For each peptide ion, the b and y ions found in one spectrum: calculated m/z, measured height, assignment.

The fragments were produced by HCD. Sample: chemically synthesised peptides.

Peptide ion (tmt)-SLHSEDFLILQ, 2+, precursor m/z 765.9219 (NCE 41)
  449.727; I=1000 = b6²⁺
  898.447; I=230 = b6
  567.345; I=140 = b3
  523.261; I=120 = b7²⁺
  430.286; I=110 = b2
  147.076; I=100 = y1
  392.214; I=80 = b5²⁺
  1045.515; I=80 = b7
  260.160; I=40 = y2
  317.202; I=30 = b1
  654.377; I=30 = b4
  783.420; I=30 = b5
  1158.599; I=30 = b8
  579.803; I=20 = b8²⁺

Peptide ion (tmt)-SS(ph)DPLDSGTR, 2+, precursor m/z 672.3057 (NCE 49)
  420.220; I=1000 = y4
  175.119; I=520 = y1
  745.384; I=430 = y7
  317.202; I=170 = b1
  599.228; I=80 = b3
  333.188; I=60 = y3
  535.247; I=60 = y5
  276.167; I=50 = y2
  648.331; I=10 = y6

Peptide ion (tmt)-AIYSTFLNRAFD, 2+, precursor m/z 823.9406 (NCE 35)
  301.207; I=1000 = b1
  414.291; I=560 = b2
  648.369; I=540 = b9²⁺
  1233.590; I=460 = y10
  912.503; I=440 = b6
  765.434; I=360 = b5
  757.422; I=290 = b11²⁺
  1070.526; I=230 = y9
  1346.674; I=230 = y11
  577.355; I=220 = b3
  983.495; I=210 = y8
  1025.587; I=180 = b7
  664.387; I=170 = b4
  683.888; I=160 = b10²⁺
  882.447; I=130 = y7
  735.378; I=90 = y6
  281.113; I=80 = y2
  622.294; I=60 = y5

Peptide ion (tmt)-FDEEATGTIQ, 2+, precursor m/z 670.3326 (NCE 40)
  147.076; I=1000 = y1
  750.351; I=880 = b4
  821.388; I=540 = b5
  492.266; I=510 = b2
  621.308; I=440 = b3
  979.457; I=220 = b7
  260.160; I=190 = y2
  922.436; I=190 = b6
  377.239; I=130 = b1
  1080.505; I=70 = b8

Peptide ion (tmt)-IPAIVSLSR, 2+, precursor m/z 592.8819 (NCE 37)
  842.509; I=1000 = y8
  343.254; I=480 = b1
  175.119; I=110 = y1
  624.428; I=110 = b4
  511.344; I=60 = b3
  810.529; I=60 = b6
  723.497; I=50 = b5
  745.457; I=40 = y7
  462.267; I=30 = y4
  561.336; I=30 = y5
  674.420; I=30 = y6
  262.151; I=20 = y2
  1010.645; I=20 = b8
  375.235; I=10 = y3
  421.758; I=10 = y8²⁺
  440.307; I=10 = b2
  923.613; I=10 = b7

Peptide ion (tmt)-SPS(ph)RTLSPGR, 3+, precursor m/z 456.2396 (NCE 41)
  175.119; I=1000 = y1
  329.193; I=550 = y3
  317.202; I=520 = b1
  416.225; I=490 = y4
  529.309; I=250 = y5
  630.357; I=210 = y6
  165.100; I=100 = y3²⁺
  232.140; I=90 = y2
  393.733; I=30 = y7²⁺

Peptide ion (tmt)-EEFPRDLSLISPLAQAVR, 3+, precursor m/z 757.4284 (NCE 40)
  175.119; I=1000 = y1
  841.489; I=970 = y8
  754.457; I=850 = y7
  635.324; I=840 = b3
  758.914; I=710 = b11²⁺
  488.255; I=590 = b2
  954.573; I=590 = y9
  658.856; I=560 = b9²⁺
  502.256; I=500 = b6²⁺
  863.982; I=460 = b13²⁺
  715.398; I=420 = b10²⁺
  1154.689; I=350 = y11
  892.015; I=320 = y16²⁺
  544.320; I=310 = y5
  1267.773; I=310 = y12
  602.314; I=300 = b8²⁺
  899.501; I=300 = b14²⁺
  359.213; I=270 = b1
  1067.657; I=240 = y10
  956.536; I=220 = y17²⁺
  657.404; I=200 = y6
  963.530; I=180 = b15²⁺
  1048.583; I=170 = b17²⁺
  1382.800; I=170 = y13
  807.440; I=160 = b12²⁺
  444.742; I=150 = b5²⁺
  818.481; I=150 = y15²⁺
  345.224; I=130 = y3
  473.283; I=100 = y4
  1316.705; I=100 = b9
  274.187; I=90 = y2
  377.732; I=80 = y7²⁺
  1516.821; I=70 = b11
  999.049; I=50 = b16²⁺
  1003.505; I=50 = b6
  1429.789; I=50 = b10
  558.798; I=40 = b7²⁺
  732.377; I=40 = b4
  1203.621; I=40 = b8
  769.954; I=30 = y14²⁺
  1116.589; I=30 = b7
  329.206; I=20 = y6²⁺
  421.248; I=20 = y8²⁺
  888.478; I=20 = b5

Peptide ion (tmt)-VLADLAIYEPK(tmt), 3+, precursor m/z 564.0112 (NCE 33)
  473.328; I=1000 = y2
  812.508; I=830 = b6
  628.387; I=330 = b4
  741.471; I=300 = b5
  925.592; I=270 = b7
  765.434; I=200 = y4
  376.276; I=170 = y1
  237.168; I=150 = y2²⁺
  602.371; I=120 = y3
  878.518; I=40 = y5
  442.323; I=20 = b2
  513.360; I=20 = b3

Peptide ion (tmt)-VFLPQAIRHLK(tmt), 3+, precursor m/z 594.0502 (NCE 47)
  476.307; I=1000 = b2
  589.391; I=970 = b3
  376.276; I=830 = y1
  329.239; I=810 = b1
  489.360; I=500 = y2
  626.419; I=360 = y3
  596.380; I=190 = y8²⁺
  1191.752; I=190 = y8
  448.306; I=160 = y5²⁺
  814.502; I=160 = b5
  885.540; I=90 = b6
  313.713; I=70 = y3²⁺
  726.456; I=70 = y10²⁺
  1451.905; I=50 = y10
  652.922; I=40 = y9²⁺
  577.866; I=30 = b8²⁺
  391.764; I=20 = y4²⁺
  547.853; I=20 = y7²⁺
  966.641; I=20 = y6
  1304.836; I=20 = y9

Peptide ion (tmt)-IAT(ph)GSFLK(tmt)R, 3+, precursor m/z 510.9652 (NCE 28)
  468.795; I=1000 = y6²⁺
  175.119; I=120 = y1
  396.768; I=100 = y4²⁺
  323.234; I=60 = y3²⁺
  678.888; I=50 = b8²⁺
  343.254; I=40 = b1
  440.284; I=30 = y5²⁺
  266.692; I=20 = y2²⁺
  414.291; I=20 = b2
  594.821; I=20 = y8²⁺
  595.305; I=20 = b3

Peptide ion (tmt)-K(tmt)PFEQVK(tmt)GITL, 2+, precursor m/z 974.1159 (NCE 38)
  587.428; I=1000 = b1
  801.503; I=380 = b8²⁺
  1360.804; I=330 = y10
  772.992; I=280 = b7²⁺
  760.513; I=230 = y5
  858.045; I=160 = b9²⁺
  1088.651; I=150 = b5
  908.569; I=140 = b10²⁺
  960.592; I=110 = b4
  859.581; I=90 = y6
  1187.719; I=80 = b6
  987.640; I=70 = y7
  544.829; I=60 = b5²⁺
  430.294; I=50 = y6²⁺
  1116.683; I=50 = y8
  831.549; I=40 = b3
  594.363; I=20 = b6²⁺
  684.481; I=20 = b2
  1263.751; I=20 = y9
  233.150; I=10 = y2

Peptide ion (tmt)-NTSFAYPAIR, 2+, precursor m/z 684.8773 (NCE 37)
  750.398; I=1000 = b5
  175.119; I=820 = y1
  913.462; I=720 = b6
  679.361; I=420 = b4
  344.213; I=310 = b1
  1025.542; I=290 = y9
  456.293; I=260 = y4
  924.494; I=240 = y8
  1081.552; I=210 = b8
  532.293; I=200 = b3
  837.462; I=150 = y7
  690.393; I=140 = y6
  445.261; I=130 = b2
  619.356; I=90 = y5
  288.203; I=60 = y2
  1010.514; I=60 = b7
  310.182; I=30 = y5²⁺
  359.240; I=30 = y3